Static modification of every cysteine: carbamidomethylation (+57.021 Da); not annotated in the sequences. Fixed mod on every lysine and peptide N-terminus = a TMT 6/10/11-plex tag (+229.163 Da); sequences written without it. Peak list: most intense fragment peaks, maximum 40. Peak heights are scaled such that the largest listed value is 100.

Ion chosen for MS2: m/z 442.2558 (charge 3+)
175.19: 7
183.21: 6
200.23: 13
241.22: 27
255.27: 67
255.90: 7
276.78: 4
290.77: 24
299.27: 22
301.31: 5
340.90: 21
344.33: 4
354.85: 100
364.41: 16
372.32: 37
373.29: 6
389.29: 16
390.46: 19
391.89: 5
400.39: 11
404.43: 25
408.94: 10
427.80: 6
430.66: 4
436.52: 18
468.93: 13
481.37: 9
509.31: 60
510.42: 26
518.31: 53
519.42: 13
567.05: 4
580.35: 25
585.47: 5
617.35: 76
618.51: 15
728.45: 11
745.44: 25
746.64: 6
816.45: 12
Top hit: AAHAQVETLR
Confidence: 99%
Theoretical neutral mass: 1323.7462 Da
Explained intensity: 79%
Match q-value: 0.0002
Protein match: Uncharacterized protein (PAPYR_6897, A0ABQ8UGV2)
Location: 1539-1548
Organism: Paratrimastix pyriformis
Precursor neutral mass: 1323.746 Da
Order taken from the database: T8-L9
Ions assigned:
175.19	y_1 +R
389.29	y_3 +TL
518.31	y_4 +E
617.35	y_5 +V
745.44	y_6 +Q
816.45	y_7 +A
408.94	y_7^2
301.31	b_1 +A
372.32	b_2 +A
509.31	b_3 +H
255.27	b_3^2
580.35	b_4 +A
290.77	b_4^2
354.85	b_5^2 +Q
404.43	b_6^2 +V
468.93	b_7^2 +E
728.45	y_6-NH3
364.41	y_6-H2O^2
567.05	b_9-H2O^2
344.33	a_2
481.37	a_3
436.52	prec-H2O^3
510.42	b_3 isotope
618.51	y_5 isotope

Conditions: The material is from Paratrimastix pyriformis. Recorded for this sample: material: cells; tmt channels: differential centrifugation subcellular fractions (LOPIT). The protease here was trypsin. MS2 spectra: CID, acquired on Orbitrap Fusion. The fragment scans are low resolution (about ±0.5 m/z).